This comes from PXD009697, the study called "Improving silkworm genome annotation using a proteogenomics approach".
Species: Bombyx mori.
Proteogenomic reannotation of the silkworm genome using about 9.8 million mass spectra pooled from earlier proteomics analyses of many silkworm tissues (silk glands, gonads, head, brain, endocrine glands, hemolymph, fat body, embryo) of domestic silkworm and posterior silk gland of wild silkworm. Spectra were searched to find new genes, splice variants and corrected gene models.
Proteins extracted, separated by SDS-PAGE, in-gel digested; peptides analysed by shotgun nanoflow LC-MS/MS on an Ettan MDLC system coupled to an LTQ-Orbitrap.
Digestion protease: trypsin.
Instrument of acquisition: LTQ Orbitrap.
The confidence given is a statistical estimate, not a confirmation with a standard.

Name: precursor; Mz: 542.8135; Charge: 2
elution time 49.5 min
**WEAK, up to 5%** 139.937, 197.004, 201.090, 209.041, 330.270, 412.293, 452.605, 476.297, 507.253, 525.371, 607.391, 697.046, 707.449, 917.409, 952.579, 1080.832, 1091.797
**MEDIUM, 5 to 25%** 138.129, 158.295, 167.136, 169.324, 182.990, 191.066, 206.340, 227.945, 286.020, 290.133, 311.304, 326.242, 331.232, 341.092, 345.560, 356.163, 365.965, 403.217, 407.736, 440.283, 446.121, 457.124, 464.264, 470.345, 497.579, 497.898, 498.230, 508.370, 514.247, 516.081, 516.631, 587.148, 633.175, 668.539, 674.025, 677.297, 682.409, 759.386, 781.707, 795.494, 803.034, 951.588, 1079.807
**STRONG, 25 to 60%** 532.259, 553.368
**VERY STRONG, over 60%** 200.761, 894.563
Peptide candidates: {"LVLGGLEIVGD": 0.99}
Modifications: none; Error: -4.7 ppm; Share of listed intensity explained: 35%; Bonds covered: 7 of 10; Order not shown by the fragments: L1-L3
Peak annotations: b9 894.563 | y5 532.259 | b6 553.368 | b8 795.494 | y3 290.133 | y8 759.386 | b7 682.409 | y2 191.066 | y4 403.217 | b10 951.588 | y5-H2O 514.247 | b5 440.283 | b3 326.242 | a6 525.371 | a5 412.293